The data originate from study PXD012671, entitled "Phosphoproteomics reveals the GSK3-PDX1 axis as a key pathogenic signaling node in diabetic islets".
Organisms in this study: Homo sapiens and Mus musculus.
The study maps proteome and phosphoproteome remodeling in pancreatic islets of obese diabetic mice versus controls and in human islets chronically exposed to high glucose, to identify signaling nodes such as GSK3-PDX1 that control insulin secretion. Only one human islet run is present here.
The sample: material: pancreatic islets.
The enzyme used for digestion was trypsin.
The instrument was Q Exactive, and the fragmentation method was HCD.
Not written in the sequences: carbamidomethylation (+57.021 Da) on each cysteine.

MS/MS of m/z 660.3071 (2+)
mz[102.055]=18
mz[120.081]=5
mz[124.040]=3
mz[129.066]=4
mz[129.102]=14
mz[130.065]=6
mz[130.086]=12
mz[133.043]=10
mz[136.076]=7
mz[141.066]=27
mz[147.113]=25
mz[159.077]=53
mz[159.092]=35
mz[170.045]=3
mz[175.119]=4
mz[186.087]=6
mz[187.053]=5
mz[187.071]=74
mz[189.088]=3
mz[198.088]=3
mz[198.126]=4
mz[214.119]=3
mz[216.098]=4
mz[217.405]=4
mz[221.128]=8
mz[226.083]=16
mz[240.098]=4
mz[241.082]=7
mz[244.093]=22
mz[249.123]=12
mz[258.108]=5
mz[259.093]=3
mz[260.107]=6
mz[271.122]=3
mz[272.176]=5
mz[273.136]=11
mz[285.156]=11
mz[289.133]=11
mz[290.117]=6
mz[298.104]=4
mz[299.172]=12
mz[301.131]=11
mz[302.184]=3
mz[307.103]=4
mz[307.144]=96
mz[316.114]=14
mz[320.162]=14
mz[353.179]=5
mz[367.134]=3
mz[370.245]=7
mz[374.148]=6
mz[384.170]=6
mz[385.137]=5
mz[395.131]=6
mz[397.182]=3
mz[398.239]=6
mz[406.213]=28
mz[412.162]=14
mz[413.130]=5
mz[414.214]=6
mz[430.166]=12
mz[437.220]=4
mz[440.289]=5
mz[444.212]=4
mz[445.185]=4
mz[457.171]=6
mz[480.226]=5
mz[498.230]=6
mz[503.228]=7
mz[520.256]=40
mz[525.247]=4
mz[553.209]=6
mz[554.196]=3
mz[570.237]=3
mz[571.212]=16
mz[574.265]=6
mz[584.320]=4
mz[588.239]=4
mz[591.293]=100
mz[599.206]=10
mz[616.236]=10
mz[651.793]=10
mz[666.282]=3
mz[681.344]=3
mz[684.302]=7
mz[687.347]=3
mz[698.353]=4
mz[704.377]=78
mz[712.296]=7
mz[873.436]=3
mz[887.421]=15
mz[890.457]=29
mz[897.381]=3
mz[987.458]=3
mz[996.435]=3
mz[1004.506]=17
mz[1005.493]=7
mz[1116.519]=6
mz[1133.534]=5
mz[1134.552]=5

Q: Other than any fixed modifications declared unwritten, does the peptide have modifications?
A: Modifications to report: none.

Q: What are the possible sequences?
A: GEENWLANVCK
Assignment confidence: very strong, 99%
Alternative assignments: n/a

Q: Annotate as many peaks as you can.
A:
147.113,y1
307.144,y2
406.213,y3
520.256,y4
591.293,y5
704.377,y6
890.457,y7
1004.506,y8
1133.534,y9
187.071,b2
316.114,b3
616.236,b5
129.102,y1-H2O
130.086,y1-NH3
289.133,y2-H2O
290.117,y2-NH3
503.228,y4-NH3
574.265,y5-NH3
687.347,y6-NH3
873.436,y7-NH3
437.220,y7-NH3++
1116.519,y9-NH3
298.104,b3-H2O
413.130,b4-NH3
599.206,b5-NH3
712.296,b6-NH3
897.381,b8-NH3
996.435,b9-NH3
159.077,a2
588.239,a5
651.793,p-NH3++
186.087,AN internal
214.119,NV internal
216.098,EN-CO internal
226.083,EN-H2O internal
241.082,EE-H2O internal
244.093,EN internal
259.093,EE internal
260.107,VC internal
273.136,NW-CO internal
285.156,ANV internal
299.172,LAN internal
301.131,NW internal
374.148,NVC internal
398.239,LANV internal
414.214,NWL internal
445.185,ANVC internal
102.055,immonium E
133.043,immonium C(cam)
159.092,immonium W